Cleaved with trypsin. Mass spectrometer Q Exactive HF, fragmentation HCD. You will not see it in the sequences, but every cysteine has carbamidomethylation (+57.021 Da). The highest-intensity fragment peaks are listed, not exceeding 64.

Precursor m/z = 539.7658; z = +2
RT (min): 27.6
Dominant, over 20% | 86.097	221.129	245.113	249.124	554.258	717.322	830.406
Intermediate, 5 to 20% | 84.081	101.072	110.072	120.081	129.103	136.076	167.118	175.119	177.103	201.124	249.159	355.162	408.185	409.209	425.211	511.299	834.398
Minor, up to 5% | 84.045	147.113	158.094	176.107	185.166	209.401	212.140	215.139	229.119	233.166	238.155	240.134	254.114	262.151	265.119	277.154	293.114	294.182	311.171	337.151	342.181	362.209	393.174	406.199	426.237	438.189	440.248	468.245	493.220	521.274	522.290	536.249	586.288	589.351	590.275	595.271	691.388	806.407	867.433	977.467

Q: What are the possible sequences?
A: TFLYEYSR 99%

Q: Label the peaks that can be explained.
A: 221.129 = a2; 830.406 = y6; 717.322 = y5; 249.124 = b2; 86.097 = imm(L/I); 554.258 = y4; 120.081 = imm(F); 425.211 = y3; 136.076 = imm(Y); 175.119 = y1; 408.185 = y3-NH3; 249.159 = int(LY-CO); 293.114 = int(YE); 84.045 = imm(E-H2O); 277.154 = int(LY); 262.151 = y2; 362.209 = b3; 158.094 = y1-NH3; 536.249 = y4-H2O; 406.199 = int(LYE); 977.467 = y7; 265.119 = int(YE-CO)

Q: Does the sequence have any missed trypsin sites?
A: Missed sites: 0.

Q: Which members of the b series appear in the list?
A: b2 and b3.